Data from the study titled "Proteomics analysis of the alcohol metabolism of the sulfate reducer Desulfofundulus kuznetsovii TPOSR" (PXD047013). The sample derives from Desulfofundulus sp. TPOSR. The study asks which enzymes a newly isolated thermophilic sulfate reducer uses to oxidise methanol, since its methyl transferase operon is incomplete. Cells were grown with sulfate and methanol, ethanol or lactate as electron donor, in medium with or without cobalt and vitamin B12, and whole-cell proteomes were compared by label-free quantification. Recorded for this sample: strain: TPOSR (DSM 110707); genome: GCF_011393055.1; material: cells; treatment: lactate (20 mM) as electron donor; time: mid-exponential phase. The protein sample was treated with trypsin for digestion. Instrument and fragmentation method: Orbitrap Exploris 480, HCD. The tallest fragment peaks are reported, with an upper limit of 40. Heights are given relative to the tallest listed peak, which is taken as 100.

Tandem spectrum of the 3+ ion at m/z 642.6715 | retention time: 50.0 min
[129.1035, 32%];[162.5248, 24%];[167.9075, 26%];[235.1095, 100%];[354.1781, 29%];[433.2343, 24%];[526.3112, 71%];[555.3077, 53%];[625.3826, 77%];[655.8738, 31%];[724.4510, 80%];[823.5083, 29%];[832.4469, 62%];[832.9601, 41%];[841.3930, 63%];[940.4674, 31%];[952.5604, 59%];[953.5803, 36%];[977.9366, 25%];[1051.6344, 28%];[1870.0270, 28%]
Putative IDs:
  DFPGQAAGMVEVVVTHLR: very likely, 90%
Calculated monoisotopic mass: 1924.9829 Da
Precursor error: +5.1 ppm
Bond coverage: 8 of 17
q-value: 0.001
Protein match: Pilus assembly protein CpaE (SAMN02745219_02300, A0A1M6IE79)
Peaks accounted for: 235.1095 [a2], 724.4510 [y6], 625.3826 [y5], 526.3112 [y4], 832.4469 [y16++], 952.5604 [y8], 555.3077 [y16+++], 655.8738 [y12++], 354.1781 [int(PGQA)], 823.5083 [y7], 1051.6344 [y9]